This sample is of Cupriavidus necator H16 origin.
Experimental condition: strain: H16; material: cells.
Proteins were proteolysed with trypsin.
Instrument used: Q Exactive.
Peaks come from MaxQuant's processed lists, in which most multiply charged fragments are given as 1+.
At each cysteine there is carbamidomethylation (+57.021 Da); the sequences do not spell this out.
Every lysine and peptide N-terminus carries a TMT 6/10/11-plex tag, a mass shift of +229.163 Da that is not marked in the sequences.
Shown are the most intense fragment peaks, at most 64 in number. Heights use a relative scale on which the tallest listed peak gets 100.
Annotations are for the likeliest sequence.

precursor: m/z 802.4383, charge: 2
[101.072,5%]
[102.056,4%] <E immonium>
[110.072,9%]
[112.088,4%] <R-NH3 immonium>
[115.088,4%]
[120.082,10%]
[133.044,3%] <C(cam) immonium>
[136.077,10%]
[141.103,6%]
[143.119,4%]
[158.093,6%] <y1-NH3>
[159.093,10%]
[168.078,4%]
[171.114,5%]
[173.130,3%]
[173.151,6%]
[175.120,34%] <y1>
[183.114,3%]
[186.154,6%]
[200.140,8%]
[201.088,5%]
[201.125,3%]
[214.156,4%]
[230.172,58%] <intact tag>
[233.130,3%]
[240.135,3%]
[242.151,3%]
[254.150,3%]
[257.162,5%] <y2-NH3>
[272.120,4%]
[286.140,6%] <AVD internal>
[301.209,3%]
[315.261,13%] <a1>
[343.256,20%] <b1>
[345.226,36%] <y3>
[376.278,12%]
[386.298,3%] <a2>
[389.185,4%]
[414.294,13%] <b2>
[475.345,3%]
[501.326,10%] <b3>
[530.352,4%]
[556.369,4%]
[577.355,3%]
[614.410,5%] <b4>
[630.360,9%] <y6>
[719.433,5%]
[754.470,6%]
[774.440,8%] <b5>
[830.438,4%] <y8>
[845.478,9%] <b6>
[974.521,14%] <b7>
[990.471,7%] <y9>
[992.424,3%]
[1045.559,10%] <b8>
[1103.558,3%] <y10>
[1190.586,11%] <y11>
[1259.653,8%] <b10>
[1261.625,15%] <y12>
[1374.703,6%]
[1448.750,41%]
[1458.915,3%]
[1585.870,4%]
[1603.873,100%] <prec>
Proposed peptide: LASLCAEAVDAVR
Chance of being right: 99%
Mods: only the fixed ones; Error: +1.1 ppm; Bond coverage: 10 of 12; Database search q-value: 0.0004; Observed mass: 1602.862 Da